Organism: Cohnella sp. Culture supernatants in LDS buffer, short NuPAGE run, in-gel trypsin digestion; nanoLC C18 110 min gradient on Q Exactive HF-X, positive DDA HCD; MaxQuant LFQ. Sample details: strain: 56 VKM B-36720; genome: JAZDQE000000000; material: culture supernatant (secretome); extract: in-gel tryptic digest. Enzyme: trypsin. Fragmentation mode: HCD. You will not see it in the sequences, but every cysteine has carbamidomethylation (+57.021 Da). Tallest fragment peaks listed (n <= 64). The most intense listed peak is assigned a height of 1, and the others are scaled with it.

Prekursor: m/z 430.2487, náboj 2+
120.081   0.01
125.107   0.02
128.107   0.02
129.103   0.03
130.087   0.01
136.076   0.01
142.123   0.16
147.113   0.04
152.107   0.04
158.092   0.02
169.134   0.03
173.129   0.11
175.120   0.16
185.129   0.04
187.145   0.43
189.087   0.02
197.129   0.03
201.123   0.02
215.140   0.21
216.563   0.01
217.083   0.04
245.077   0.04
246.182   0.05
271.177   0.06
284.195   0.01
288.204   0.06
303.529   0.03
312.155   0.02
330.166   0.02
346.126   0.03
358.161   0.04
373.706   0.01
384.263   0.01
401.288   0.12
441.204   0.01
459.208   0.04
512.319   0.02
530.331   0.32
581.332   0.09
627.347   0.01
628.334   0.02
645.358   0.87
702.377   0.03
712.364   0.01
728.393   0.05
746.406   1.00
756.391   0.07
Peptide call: ITDEIIR
Confidence in the match: almost certain, 99%
Formula: C37H66N10O13 | Precursor mass error: +2.1 ppm | Measured neutral mass: 858.483 Da
Ions assigned: [(158.092, "y1-NH3"), (175.120, "y1"), (187.145, "a2"), (189.087, "internal TD-CO"), (197.129, "b2-H2O"), (215.140, "b2"), (217.083, "internal TD"), (245.077, "internal DE"), (271.177, "y2-NH3"), (288.204, "y2"), (312.155, "b3-H2O"), (330.166, "b3"), (346.126, "internal TDE"), (358.161, "internal DEI"), (373.706, "y6++"), (384.263, "y3-NH3"), (401.288, "y3"), (441.204, "b4-H2O"), (459.208, "b4"), (512.319, "y4-H2O"), (530.331, "y4"), (627.347, "y5-H2O"), (628.334, "y5-NH3"), (645.358, "y5"), (728.393, "y6-H2O"), (746.406, "y6")]